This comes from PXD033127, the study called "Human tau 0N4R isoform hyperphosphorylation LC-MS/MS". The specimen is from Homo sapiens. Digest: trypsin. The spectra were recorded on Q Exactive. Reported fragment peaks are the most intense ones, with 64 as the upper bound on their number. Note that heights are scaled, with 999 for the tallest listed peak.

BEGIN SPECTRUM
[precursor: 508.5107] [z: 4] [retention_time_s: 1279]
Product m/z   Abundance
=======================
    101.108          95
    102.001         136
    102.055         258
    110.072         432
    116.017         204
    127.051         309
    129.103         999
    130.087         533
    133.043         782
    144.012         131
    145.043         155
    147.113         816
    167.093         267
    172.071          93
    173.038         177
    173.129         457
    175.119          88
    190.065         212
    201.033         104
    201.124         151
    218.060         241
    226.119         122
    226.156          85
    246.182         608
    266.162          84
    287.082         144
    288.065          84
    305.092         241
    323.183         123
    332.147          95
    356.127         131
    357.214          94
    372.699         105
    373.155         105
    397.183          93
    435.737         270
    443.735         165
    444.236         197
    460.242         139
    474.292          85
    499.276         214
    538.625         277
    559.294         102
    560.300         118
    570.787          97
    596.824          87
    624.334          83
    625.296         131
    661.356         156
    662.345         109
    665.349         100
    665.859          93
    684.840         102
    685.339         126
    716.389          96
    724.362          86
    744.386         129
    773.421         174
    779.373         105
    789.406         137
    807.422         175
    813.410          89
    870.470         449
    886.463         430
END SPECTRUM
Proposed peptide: C(+57.02)GSLGNIHH(+57.02)KPGGGQVEVK (40%); alternatively C(+57.02)GSLGNIHHK(+57.02)PGGGQVEVK (25%); alternatively C(+57.02)GSLGNIH(+57.02)HKPGGGQVEVK (10%)
Localization is not certain.
Identified fragments (top candidate): 101.108 is imm K, 102.055 is imm E, 110.072 is imm H, 129.103 is y1-18, 130.087 is y1-17, 133.043 is a1, 147.113 is y1, 172.071 is internal GN, 173.129 is internal SL-28, 190.065 is a2, 201.124 is internal SL, 218.060 is b2, 226.156 is internal KP, 246.182 is y2, 287.082 is b3-18, 305.092 is b3, 323.183 is internal H(+57.02)K, 332.147 is internal HH(+57.02), 357.214 is y3-18, 397.183 is internal PGGGQ, 435.737 is y9^2+, 460.242 is internal HH(+57.02)K, 474.292 is y4, 538.625 is y15^3+, 596.824 is y11^2+, 624.334 is y18^3+, 665.349 is y12^2+, 716.389 is y7, 773.421 is y8, 779.373 is b15^2+, 807.422 is y15^2+, 870.470 is y9